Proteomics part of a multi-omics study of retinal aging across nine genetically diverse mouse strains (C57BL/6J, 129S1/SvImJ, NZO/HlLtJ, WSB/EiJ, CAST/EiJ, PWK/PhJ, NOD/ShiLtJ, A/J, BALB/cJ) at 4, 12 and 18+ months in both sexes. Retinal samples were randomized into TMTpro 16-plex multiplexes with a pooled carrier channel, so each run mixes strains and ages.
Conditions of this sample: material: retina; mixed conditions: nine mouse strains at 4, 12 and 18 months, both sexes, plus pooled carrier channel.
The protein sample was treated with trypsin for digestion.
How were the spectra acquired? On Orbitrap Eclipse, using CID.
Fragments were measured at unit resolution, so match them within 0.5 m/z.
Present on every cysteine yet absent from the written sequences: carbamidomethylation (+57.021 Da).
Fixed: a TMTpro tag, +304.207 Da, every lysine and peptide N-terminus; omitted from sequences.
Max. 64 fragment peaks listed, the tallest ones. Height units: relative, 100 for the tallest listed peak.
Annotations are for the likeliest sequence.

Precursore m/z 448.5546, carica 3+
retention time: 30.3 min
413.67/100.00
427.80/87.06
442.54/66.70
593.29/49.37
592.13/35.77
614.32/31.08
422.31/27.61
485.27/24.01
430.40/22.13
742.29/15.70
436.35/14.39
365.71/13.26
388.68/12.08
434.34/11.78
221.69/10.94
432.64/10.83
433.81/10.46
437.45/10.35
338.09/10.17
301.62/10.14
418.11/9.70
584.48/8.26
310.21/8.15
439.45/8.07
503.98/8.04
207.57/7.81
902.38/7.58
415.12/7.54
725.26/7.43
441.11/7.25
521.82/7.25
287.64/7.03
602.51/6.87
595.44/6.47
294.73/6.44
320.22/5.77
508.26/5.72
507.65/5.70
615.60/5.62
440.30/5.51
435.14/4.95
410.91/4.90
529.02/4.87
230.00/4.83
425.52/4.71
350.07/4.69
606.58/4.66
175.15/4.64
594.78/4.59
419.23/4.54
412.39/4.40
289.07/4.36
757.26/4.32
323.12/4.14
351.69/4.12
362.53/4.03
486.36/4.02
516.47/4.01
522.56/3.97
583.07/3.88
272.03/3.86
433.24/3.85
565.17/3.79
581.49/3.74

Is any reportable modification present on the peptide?
No, nothing to report.

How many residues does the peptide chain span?
The peptide is 7 residues long.

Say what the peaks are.
175.15 = y1; 221.69 = b1(2+); 301.62 = b2(2+); 320.22 = y2-18; 338.09 = y2; 365.71 = b3(2+); 430.40 = b4(2+); 485.27 = y3; 486.36 = y3 M+1; 503.98 = b5(2+); 602.51 = b2; 614.32 = y4; 742.29 = y5; 902.38 = y6

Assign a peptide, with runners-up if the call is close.
HCQEFYR 99%

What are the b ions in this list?
b1, b2, b3, b4 and b5.